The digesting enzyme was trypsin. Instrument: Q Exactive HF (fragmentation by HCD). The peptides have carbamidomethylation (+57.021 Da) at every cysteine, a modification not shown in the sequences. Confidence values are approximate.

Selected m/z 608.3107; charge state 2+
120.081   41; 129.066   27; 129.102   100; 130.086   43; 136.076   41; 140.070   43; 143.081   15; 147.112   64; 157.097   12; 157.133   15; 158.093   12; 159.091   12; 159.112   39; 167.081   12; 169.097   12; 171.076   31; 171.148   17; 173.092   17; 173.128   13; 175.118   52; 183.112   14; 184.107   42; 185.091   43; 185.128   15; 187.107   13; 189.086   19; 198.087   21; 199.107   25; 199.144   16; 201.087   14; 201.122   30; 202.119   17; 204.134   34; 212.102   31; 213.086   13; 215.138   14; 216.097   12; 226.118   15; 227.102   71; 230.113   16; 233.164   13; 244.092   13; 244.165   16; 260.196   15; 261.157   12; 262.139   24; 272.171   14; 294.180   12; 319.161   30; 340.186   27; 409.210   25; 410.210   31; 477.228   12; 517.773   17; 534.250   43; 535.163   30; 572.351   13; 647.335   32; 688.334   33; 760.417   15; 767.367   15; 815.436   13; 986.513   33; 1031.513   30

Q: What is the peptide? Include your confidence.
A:
1) QTPEILGSAN(+0.98)GK, secure

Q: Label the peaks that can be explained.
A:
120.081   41 ?; 129.066   27 ?; 129.102   100 y1-H2O; 130.086   43 y1-NH3; 136.076   41 ?; 140.070   43 ?; 143.081   15 ?; 147.112   64 y1; 157.097   12 ?; 157.133   15 ?; 158.093   12 ?; 159.091   12 ?; 159.112   39 ?; 167.081   12 ?; 169.097   12 ?; 171.076   31 ?; 171.148   17 ?; 173.092   17 ?; 173.128   13 ?; 175.118   52 ?; 183.112   14 ?; 184.107   42 ?; 185.091   43 ?; 185.128   15 ?; 187.107   13 y2-NH3; 189.086   19 ?; 198.087   21 int GSA-H2O; 199.107   25 ?; 199.144   16 ?; 201.087   14 ?; 201.122   30 ?; 202.119   17 a2; 204.134   34 y2; 212.102   31 b2-H2O; 213.086   13 b2-NH3; 215.138   14 ?; 216.097   12 int GSA; 226.118   15 ?; 227.102   71 ?; 230.113   16 b2; 233.164   13 ?; 244.092   13 int AN(+0.98)G; 244.165   16 ?; 260.196   15 ?; 261.157   12 ?; 262.139   24 ?; 272.171   14 ?; 294.180   12 ?; 319.161   30 y3; 340.186   27 int PEI; 409.210   25 ?; 410.210   31 ?; 477.228   12 y5; 517.773   17 ?; 534.250   43 y6; 535.163   30 ?; 572.351   13 ?; 647.335   32 y7; 688.334   33 ?; 760.417   15 y8; 767.367   15 ?; 815.436   13 ?; 986.513   33 y10; 1031.513   30 ?

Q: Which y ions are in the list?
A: y1, y2, y3, y5, y6, y7, y8 and y10.

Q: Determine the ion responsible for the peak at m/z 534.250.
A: Assignment for m/z 534.250: y6, i.e. the last 6 residues (GSANGK), charge 1+.

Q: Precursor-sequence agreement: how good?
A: The calculated m/z equals 608.3144; accordingly, the error equals -6.1 ppm.